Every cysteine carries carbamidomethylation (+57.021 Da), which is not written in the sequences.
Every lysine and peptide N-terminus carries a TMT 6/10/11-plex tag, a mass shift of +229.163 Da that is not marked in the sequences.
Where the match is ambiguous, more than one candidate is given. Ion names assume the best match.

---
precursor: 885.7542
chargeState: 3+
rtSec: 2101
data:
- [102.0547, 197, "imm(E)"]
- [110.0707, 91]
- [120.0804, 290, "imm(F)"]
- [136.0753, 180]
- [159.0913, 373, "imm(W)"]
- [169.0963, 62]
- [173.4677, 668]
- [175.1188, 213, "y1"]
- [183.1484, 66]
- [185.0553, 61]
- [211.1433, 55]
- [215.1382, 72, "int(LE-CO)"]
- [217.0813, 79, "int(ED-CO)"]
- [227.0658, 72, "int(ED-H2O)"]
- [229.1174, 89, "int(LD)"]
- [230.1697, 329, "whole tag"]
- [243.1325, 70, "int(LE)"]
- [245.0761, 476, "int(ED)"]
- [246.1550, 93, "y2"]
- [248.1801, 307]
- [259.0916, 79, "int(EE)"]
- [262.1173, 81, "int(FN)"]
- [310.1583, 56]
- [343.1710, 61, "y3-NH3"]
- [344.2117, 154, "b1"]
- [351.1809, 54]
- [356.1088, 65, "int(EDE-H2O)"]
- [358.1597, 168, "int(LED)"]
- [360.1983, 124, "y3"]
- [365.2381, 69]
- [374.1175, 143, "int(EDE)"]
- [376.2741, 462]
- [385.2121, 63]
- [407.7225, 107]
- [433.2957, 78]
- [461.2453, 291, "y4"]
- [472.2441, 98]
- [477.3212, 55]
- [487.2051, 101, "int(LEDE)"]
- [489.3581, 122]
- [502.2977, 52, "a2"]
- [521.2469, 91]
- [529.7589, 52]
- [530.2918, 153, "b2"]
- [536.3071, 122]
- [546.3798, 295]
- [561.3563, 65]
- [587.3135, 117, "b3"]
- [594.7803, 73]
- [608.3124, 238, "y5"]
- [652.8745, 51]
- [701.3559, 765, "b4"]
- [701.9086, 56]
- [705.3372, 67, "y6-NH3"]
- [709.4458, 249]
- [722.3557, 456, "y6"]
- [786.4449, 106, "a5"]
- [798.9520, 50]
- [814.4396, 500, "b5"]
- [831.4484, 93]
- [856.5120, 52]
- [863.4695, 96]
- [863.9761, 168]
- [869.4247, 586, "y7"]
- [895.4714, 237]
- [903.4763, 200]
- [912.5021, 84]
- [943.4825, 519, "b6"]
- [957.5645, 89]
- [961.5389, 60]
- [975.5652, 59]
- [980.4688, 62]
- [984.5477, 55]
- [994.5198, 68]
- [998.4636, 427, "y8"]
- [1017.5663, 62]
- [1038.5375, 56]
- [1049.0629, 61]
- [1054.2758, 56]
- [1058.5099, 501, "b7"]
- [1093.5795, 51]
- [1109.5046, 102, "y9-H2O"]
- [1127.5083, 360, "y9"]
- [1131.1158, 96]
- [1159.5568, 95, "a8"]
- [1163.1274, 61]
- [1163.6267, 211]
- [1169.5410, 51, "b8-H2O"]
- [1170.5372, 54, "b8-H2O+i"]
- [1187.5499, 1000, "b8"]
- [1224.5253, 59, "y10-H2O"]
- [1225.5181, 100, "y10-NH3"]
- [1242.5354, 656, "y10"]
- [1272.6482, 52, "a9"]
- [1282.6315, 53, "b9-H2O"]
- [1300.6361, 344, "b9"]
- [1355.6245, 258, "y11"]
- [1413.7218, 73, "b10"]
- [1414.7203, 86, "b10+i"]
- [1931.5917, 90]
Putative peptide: NWGNLEDELLDEEFNFTNAR
Confidence: high, 99%
Next best: none
Calculated monoisotopic mass: 2654.2452 Da; Matched intensity: 66%; Protein match: Hyaluronan/mRNA-binding protein domain-containing protein (CTHT_0063180, G0SEB7); Precursor neutral mass: 2654.241 Da; Peptide ends: one end was not made by the enzyme

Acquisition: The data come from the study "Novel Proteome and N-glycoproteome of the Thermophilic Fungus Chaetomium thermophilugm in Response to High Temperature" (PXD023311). organism=Thermochaetoides thermophila. Conditions of this sample: strain: CGMCC 3.17990; material: mycelium; medium: CCM medium; time: 3 days growth; temperature: 30, 50 and 55 °C mixed in one TMT set; fraction: 5. Digestion: trypsin. The mass spectrometer used was Q Exactive Plus, with HCD as the fragmentation method.